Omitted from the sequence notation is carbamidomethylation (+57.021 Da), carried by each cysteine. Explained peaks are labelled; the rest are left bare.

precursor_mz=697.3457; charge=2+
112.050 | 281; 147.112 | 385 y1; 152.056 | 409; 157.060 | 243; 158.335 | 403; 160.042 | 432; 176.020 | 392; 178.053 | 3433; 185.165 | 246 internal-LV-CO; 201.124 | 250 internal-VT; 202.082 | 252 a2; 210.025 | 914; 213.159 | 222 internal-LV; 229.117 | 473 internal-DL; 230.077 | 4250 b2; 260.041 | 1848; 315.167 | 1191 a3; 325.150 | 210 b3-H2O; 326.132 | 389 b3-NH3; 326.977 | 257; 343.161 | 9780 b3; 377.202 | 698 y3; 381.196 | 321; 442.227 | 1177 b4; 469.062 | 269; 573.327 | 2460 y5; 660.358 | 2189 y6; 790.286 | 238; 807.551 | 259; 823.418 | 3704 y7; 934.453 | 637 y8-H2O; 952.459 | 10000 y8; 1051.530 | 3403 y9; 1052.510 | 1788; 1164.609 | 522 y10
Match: NDLVEYSPVTEK - 0.99
Modifications: none
Calculated mass: 1392.6773 Da
Precursor error: -0.3 ppm
Explained intensity: 79%
Bond coverage: 8 of 11
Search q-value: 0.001
From protein: Beta-lactamase (blaTEM-1, Q4AE67)
Protein positions: 98-109
Protein's organism: Escherichia coli
Neutral mass: 1392.677 Da
Termini: one end was not made by the enzyme

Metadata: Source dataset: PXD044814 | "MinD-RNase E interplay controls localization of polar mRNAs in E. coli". Derived from Escherichia coli. Sample conditions: strain: chi1488 (minicell-producing); material: minicells (cell poles); extract: anti-GFP pull-down of MS2-GFP-bound RNA, on-bead tryptic digest. The proteins underwent trypsin digestion. Instrument | Q Exactive Plus. Note that fragments of known charge are reported as if singly charged.